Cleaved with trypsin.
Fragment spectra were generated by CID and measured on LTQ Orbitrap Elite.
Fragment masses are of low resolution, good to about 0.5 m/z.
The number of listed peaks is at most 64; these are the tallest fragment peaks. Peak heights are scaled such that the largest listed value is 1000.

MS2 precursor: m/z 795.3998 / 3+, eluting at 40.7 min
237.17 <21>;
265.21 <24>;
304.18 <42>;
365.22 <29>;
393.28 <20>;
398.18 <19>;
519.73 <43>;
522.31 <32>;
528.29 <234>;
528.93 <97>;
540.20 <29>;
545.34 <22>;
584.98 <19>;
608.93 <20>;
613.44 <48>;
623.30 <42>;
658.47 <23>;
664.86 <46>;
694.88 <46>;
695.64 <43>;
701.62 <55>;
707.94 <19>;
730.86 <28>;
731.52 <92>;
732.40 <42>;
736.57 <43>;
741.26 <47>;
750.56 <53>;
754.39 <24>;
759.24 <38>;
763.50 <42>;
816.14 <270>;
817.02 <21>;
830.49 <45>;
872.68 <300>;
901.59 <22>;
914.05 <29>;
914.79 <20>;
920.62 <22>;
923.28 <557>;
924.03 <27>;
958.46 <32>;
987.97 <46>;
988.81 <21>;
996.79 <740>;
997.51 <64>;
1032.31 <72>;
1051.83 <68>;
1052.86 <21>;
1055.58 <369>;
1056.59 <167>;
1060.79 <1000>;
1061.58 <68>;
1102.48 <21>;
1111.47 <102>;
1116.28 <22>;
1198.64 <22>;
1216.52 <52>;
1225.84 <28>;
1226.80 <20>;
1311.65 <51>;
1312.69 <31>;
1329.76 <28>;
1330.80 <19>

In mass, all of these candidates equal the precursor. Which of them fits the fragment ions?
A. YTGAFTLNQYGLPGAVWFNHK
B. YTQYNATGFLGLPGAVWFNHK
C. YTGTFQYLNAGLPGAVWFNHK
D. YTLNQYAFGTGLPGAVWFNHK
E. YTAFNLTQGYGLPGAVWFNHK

A fits best. Compare the matched b and y ions: 26 for A, 20 for B, 17 for C, 16 for D and 18 for E.

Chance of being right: 99%
Peak annotations:
237.17: a2
265.21: b2
304.18: b3-H2O
393.28: b4
398.18: y3
522.31: b5-H2O
528.29: y4-NH3 or y9(2+)
540.20: b5
545.34: y4
623.30: b6-H2O
694.88: y12(2+)
731.52: y5
732.40: y5 M+1
754.39: b7
759.24: y13(2+)
816.14: y14(2+)
830.49: y6
872.68: y15(2+)
901.59: y7
920.62: b17(2+)
923.28: y16(2+)
958.46: y8
996.79: y17(2+)
1032.31: y18(2+)
1055.58: y9
1056.59: y9 M+1
1060.79: y19(2+)
1111.47: y20(2+)
1198.64: b11-H2O
1216.52: b11
1225.84: y11
1226.80: y11 M+1
1311.65: b12-H2O
1329.76: b12
1330.80: b12 M+1